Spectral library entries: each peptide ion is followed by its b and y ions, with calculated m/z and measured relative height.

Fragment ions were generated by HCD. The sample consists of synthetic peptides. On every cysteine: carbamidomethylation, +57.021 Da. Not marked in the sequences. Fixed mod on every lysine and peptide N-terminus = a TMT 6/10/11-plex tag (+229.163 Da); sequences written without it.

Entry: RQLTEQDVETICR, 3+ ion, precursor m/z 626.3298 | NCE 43
175.119 82 y1
193.639 26 b1^2
257.669 21 b2^2
314.211 5 b3^2
335.150 25 y2
364.734 7 b4^2
386.271 48 b1
429.256 24 b5^2
448.234 11 y3
493.285 14 b6^2
514.330 8 b2
549.281 33 y4
550.799 100 b7^2
600.333 4 b8^2
627.414 4 b3
664.854 3 b9^2
678.324 23 y5
728.462 3 b4
777.392 22 y6
857.504 11 b5
892.419 10 y7
985.563 3 b6
1100.590 17 b7
1149.521 3 y9

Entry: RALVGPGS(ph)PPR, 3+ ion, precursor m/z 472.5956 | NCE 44
175.119 100 y1
193.639 31 b1^2
229.158 22 b2^2
272.172 27 y2
285.700 16 b3^2
335.234 10 b4^2
363.745 74 b5^2
369.224 74 y3
386.271 11 b1
440.782 26 b7^2
457.308 8 b2
570.393 14 b3
669.461 6 b4
726.482 17 b5

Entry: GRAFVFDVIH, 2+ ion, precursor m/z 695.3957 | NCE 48
156.077 100 y1
269.161 4 y2
287.192 3 b1
380.737 2 b5^2
443.293 6 b2
454.271 3 b6^2
511.785 28 b7^2
514.330 1 b3
561.319 1 b8^2
661.398 5 b4
760.467 5 b5
907.535 6 b6
1022.562 44 b7
1121.630 1 b8

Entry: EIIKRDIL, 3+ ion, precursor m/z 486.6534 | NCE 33
132.102 34 y1
245.186 7 y2
359.213 34 b1
360.213 3 y3
437.290 10 y5^2
471.823 100 b4^2
472.297 72 b2
493.832 17 y6^2
516.314 3 y4
550.374 45 y7^2
585.381 14 b3
607.387 7 b6^2

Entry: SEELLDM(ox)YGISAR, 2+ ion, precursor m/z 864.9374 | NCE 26
175.119 21 y1
246.156 5 y2
317.202 11 b1
333.188 8 y3
446.245 19 b2
503.294 6 y5
575.287 29 b3
642.319 4 y11^2
666.357 6 y6
688.371 20 b4
801.456 21 b5
813.392 49 y7
916.482 100 b6
928.419 10 y8
1041.503 6 y9
1063.518 6 b7
1154.587 9 y10
1226.581 5 b8
1283.603 11 b9
1396.687 6 b10
1412.673 4 y12
1483.719 2 b11
1554.756 3 b12

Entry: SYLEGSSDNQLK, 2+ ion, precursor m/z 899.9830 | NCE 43
317.202 100 b1
376.276 65 y1
480.266 91 b2
489.360 30 y2
593.350 44 b3
617.418 9 y3
722.392 35 b4
731.461 21 y4
779.414 18 b5
846.488 4 y5
866.446 8 b6
933.520 4 y6
953.478 3 b7
1020.552 2 y7
1068.505 14 b8
1077.574 5 y8
1182.548 7 b9
1206.616 2 y9
1310.606 3 b10

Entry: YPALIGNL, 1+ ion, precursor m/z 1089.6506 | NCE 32
303.166 3 y3
393.234 100 b1
416.250 5 y4
490.286 11 b2
529.334 4 y5
561.323 52 b3
674.407 89 b4
697.424 26 y7
787.492 43 b5
844.513 13 b6
958.556 12 b7

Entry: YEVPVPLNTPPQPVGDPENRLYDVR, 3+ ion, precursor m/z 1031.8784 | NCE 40
175.119 22 y1
195.111 1 y3^2
274.187 100 y2
389.214 1 y3
393.234 15 b1
468.257 4 y7^2
522.276 69 b2
552.278 1 y4
581.304 16 y9^2
621.345 46 b3
665.362 4 y5
718.397 18 b4
765.389 2 y13^2
817.466 43 b5
926.471 5 y16^2
935.506 2 y7
1027.603 4 b7
1139.085 2 y20^2
1141.646 4 b8
1161.601 21 y9
1237.145 2 y22^2
1242.693 2 b9

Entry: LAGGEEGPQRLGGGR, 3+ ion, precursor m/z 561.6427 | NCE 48
175.119 70 y1
232.140 9 y2
289.162 19 y3
308.188 7 y6^2
343.254 86 b1
346.183 100 y4
372.217 2 y7^2
414.291 48 b2
420.744 9 y8^2
449.254 80 y9^2
459.267 87 y5
471.313 44 b3
513.776 14 y10^2
528.334 68 b4
606.808 2 y12^2
612.830 2 b10^2
615.369 1 y6
635.318 6 y13^2
657.377 62 b5
670.837 13 y14^2
726.394 17 b13^2
754.905 2 b14^2
786.419 18 b6
843.441 19 b7
897.501 2 y9
1068.552 2 b9

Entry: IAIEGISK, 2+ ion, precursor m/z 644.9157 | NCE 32
343.254 79 b1
376.276 22 y1
414.291 68 b2
463.308 45 y2
527.375 47 b3
576.392 10 y3
633.413 70 y4
656.418 54 b4
713.440 22 b5
762.456 65 y5
826.524 25 b6
875.540 45 y6
913.556 12 b7
946.577 100 y7

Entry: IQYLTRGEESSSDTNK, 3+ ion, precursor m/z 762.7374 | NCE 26
343.254 19 b1
376.276 20 y1
471.313 6 b2
484.248 3 y7^2
490.319 7 y2
502.808 13 b6^2
591.366 59 y3
595.840 10 b8^2
634.376 4 b3
660.361 27 b9^2
703.878 6 b10^2
706.393 14 y4
719.852 3 y11^2
747.460 17 b4
770.376 7 y12^2
790.910 6 b12^2
793.425 7 y5
848.423 100 b13^2
880.457 5 y6
908.450 13 y14^2
955.968 7 b15^2
967.489 17 y7
972.479 37 y15^2
1096.532 5 y8
1282.596 6 y10